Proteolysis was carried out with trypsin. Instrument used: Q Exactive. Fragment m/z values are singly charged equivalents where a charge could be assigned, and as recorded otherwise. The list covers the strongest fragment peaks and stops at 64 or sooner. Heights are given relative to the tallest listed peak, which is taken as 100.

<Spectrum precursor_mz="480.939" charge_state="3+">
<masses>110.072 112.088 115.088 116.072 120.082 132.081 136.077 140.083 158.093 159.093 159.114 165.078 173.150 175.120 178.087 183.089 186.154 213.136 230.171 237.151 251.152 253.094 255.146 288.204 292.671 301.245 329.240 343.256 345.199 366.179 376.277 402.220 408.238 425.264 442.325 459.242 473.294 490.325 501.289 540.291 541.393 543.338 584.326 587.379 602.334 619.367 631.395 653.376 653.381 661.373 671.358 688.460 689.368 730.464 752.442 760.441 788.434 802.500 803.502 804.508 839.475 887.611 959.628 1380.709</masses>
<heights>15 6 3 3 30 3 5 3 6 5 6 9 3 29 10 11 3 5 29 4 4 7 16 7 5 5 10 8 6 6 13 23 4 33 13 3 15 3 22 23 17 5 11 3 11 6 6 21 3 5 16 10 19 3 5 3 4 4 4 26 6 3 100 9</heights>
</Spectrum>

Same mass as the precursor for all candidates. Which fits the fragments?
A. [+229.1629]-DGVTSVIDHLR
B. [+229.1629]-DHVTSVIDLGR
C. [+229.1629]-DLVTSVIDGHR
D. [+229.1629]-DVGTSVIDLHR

It is A, [+229.1629]-DGVTSVIDHLR.

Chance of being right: 99%
Fragment annotation: 425.26 is y3 | 230.17 is intact tag | 175.12 is y1 | 402.22 is b2 | 540.29 is y4 | 501.29 is b3 | 653.38 is y5 | 689.37 is b5 | 671.36 is b5-H2O | 110.07 is immonium H | 473.29 is a3 | 602.33 is b4 | 584.33 is b4-H2O | 288.20 is y2 | 112.09 is immonium R-NH3 | 839.48 is y7 | 366.18 is IDH internal | 158.09 is y1-NH3 | 345.20 is b1 | 213.14 is y3++ | 661.37 is a5 | 752.44 is y6 | 788.43 is b6 | 408.24 is y3-NH3 | 760.44 is a6